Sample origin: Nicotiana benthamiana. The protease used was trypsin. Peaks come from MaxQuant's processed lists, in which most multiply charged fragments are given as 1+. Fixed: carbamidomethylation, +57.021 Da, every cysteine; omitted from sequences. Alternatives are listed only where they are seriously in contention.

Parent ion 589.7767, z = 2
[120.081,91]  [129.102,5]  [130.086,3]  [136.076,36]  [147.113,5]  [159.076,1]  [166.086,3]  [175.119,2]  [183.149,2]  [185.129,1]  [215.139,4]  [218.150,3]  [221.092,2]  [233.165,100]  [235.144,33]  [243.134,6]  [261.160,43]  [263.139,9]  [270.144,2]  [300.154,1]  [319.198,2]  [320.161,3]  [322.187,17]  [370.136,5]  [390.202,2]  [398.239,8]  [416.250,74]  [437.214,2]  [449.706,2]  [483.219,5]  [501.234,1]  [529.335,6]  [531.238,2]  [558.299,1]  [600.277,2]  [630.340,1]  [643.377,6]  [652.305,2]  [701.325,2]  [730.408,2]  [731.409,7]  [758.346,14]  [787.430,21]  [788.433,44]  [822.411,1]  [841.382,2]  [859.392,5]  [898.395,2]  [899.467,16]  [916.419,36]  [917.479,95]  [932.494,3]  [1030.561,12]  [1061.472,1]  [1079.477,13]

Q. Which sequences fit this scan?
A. VYGTGTYDFR
Confidence: 99%
Also possible: nothing close

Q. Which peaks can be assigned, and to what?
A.
120.081  imm. F
136.076  imm. Y
175.119  y1
235.144  a2
263.139  b2
320.161  b3
322.187  y2
437.214  y3
449.706  y8-H2O++
531.238  y9-H2O++
600.277  y4
701.325  y5
758.346  y6
841.382  y7-H2O
859.392  y7
916.419  y8
1061.472  y9-H2O
1079.477  y9

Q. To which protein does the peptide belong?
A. Intron-binding protein aquarius isoform X1 (LOC104213116, A0A1U7UXT2, Nicotiana sylvestris), residues 4 to 13 (not unique: other genes encoding it, 3).

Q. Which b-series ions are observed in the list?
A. b2 and b3.

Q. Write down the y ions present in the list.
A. y1, y2, y3, y4, y5, y6, y7, y8 and y9.